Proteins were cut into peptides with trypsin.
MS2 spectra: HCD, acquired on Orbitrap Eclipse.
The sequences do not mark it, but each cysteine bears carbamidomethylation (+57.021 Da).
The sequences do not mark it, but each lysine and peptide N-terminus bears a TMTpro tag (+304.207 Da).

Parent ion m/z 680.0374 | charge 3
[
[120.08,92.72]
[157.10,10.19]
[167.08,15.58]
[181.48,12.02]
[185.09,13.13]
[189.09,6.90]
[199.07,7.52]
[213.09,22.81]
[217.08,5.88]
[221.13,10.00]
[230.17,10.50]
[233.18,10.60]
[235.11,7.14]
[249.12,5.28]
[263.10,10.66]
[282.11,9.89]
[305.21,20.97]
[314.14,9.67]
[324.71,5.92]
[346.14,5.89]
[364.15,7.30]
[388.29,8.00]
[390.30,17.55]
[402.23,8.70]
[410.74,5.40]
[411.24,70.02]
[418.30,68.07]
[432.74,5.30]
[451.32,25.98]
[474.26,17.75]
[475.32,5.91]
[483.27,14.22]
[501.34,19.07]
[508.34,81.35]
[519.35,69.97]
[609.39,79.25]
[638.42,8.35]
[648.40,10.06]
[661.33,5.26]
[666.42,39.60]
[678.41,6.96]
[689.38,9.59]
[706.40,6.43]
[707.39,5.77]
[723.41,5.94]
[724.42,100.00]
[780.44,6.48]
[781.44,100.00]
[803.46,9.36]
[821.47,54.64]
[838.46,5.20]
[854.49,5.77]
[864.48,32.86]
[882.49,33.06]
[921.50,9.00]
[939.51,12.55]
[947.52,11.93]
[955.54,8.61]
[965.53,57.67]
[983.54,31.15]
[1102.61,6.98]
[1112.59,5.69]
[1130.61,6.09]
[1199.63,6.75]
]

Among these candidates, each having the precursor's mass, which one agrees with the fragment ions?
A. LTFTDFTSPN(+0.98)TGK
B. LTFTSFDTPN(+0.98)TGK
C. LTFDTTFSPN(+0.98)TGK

Candidate C, LTFDTTFSPN(+0.98)TGK.

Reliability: firm
Labelled peaks: y1 +K = 451.32, y2 +G = 508.34, y3 +T = 609.39, y4 +N(+0.98) = 724.42, y5 +P = 821.47, y5++ = 411.24, b1 +L = 418.30, b2 +T = 519.35, b3 +F = 666.42, b4 +D = 781.44, b5 +T = 882.49, b6 +T = 983.54, b7 +F = 1130.61, y4-H2O = 706.40, y4-NH3 = 707.39, y5-H2O = 803.46, y5-H2O++ = 402.23, b2-H2O = 501.34, b3-H2O = 648.40, b5-H2O = 864.48, b6-H2O = 965.53, b7-H2O = 1112.59, b8-H2O = 1199.63, a1 = 390.30, a3 = 638.42, a5 = 854.49, a6 = 955.54, a7 = 1102.61, internal SP-CO = 157.10, internal SP-H2O = 167.08, internal SP = 185.09, internal DT-CO = 189.09, internal DT-H2O = 199.07, internal PN(+0.98) = 213.09, internal DT = 217.08, internal TF-CO = 221.13, internal FS = 235.11, internal TF = 249.12, internal FD = 263.10, internal PN(+0.98)T = 314.14, internal TFD-H2O = 346.14, internal TFD = 364.15, immonium F = 120.08, cleaved tag = 305.21